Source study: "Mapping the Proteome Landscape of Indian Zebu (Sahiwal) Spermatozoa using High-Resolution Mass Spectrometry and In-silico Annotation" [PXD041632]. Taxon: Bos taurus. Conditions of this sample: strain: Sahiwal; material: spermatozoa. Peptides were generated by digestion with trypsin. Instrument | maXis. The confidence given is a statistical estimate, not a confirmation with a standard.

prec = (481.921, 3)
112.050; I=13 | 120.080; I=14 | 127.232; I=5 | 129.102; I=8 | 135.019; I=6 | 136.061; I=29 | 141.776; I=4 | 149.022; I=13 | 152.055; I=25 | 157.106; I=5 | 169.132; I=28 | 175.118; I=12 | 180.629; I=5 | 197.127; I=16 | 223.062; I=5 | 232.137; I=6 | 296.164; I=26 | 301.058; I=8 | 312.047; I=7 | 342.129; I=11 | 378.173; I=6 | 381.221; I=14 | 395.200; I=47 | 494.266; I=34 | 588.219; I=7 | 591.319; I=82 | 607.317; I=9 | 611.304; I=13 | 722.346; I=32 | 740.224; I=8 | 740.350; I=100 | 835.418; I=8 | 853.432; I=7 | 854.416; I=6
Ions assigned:
m/z 157.106: y1-H2O
m/z 169.132: int. PV-CO
m/z 175.118: y1
m/z 197.127: int. PV
m/z 232.137: y2
m/z 296.164: y5^2
m/z 342.129: int. PED
m/z 378.173: y3-NH3
m/z 381.221: b3-H2O
m/z 395.200: y3
m/z 494.266: y4
m/z 591.319: y5
m/z 607.317: b5-H2O
m/z 722.346: b6-H2O
m/z 740.350: b6
m/z 835.418: b7-H2O
m/z 853.432: b7
First choice: ELRPEDIPVYGR 99%
Elemental formula: C64H102N18O20 | Theoretical neutral mass: 1442.7518 Da | Intensity explained: 71% | Cleavages seen: 6 of 11 | Protein match: Protamine-2 (PRM2, P19782) | Position in protein: 33-44 | Organism: Bos taurus | Stretches of unproven order: E1-D6